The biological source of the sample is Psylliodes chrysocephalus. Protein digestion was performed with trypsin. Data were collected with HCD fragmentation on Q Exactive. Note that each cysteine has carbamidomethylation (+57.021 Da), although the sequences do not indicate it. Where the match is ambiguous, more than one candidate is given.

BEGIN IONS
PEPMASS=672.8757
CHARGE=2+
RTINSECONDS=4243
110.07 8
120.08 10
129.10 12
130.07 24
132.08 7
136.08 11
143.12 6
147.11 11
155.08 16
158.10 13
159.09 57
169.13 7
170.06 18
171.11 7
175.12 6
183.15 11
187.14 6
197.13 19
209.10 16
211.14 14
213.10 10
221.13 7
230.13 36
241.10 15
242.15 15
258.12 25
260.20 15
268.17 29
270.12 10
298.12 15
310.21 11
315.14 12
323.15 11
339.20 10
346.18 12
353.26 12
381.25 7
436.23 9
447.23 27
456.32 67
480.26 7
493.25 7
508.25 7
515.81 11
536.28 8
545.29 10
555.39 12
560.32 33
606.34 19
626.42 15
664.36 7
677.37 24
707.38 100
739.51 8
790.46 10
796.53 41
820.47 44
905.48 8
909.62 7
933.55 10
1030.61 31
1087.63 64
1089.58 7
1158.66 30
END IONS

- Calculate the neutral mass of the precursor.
  That works out to 1343.737 Da: (m/z − 1.00728) × 2.

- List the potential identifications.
  WAGPLIFITGNR (99%)

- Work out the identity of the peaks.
  120.08 imm F; 155.08 int. GP; 159.09 imm W; 175.12 y1; 183.15 int. PL-CO; 211.14 int. PL; 230.13 a2; 258.12 b2; 268.17 int. GPL; 315.14 b3; 339.20 int. AGPL; 346.18 y3; 381.25 int. GPLI; 447.23 y4; 515.81 y9++; 560.32 y5; 664.36 parent-NH3++; 707.38 y6; 820.47 y7; 933.55 y8; 1030.61 y9; 1087.63 y10; 1158.66 y11
Another precursor seems to contribute: AHNIGIALDTTIGLAVPVIK [z=3] - 147.11 y1; 209.10 b2; 260.20 y2; 323.15 b3; 436.23 b4; 456.32 y4; 493.25 b5; 555.39 y5; 606.34 b6; 626.42 y6; 677.37 b7; 739.51 y7; 790.46 b8; 796.53 y8; 905.48 b9